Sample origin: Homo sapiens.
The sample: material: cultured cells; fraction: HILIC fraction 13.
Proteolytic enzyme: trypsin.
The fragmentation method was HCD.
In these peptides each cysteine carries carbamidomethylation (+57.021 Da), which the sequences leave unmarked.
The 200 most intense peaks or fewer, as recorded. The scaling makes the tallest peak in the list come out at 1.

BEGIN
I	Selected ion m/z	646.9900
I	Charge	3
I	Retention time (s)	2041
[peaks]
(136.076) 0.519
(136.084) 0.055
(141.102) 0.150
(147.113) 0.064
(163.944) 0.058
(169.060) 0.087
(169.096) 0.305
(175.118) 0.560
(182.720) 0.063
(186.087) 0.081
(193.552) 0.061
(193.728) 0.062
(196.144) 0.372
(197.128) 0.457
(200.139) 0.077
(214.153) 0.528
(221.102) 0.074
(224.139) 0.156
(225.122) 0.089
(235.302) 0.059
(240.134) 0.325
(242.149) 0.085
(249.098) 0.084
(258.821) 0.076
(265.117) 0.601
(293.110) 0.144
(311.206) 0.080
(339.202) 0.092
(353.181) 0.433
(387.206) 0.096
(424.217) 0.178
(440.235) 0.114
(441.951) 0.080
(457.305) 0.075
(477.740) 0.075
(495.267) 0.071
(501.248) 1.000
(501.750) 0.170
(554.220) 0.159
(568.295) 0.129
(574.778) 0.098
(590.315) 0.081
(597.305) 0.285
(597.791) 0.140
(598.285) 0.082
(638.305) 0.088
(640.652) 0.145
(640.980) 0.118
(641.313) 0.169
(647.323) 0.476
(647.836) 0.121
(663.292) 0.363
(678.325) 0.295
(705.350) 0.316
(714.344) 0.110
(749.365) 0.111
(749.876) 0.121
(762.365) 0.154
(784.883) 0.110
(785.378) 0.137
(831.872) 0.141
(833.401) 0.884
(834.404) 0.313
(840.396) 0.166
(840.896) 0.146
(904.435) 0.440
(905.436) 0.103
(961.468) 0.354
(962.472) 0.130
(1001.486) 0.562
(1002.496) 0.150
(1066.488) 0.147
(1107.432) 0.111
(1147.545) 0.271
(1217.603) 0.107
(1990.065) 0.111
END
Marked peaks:
833.401 y6
175.118 y1
214.153 a2
353.181 y5++
961.468 y7
705.350 y5
834.404 y6 iso1
678.325 y10++
1147.545 y8
424.217 b4-NH3
840.396 y14-NH3++
224.139 b2-H2O
840.896 y14-NH3++ iso1
640.652 parent-H2O+++
785.378 y13++ iso1
962.472 y7 iso1
568.295 y4
749.876 b13++
440.235 y3
749.365 y12++
784.883 y13++
387.206 b8-H2O++
225.122 b2-NH3
242.149 b2
Assignment: QLQAAAAHWQQHQQHR as its M+1 isotope
Reliability: 0.85
Other possibilities: QLQ[+0.9840]AAAAHWQQHQQHR [0.05]
Deamidation and a 13C precursor both add about 1 Da.
Modifications: none
Molecular formula: C83H124N32O23
Calculated mass: 1936.9517 Da
Cleavages seen: 11 of 15
Protein's organism: Homo sapiens
Order not fixed by the main ion series: Q1-L2, A7-H8, Q14-H15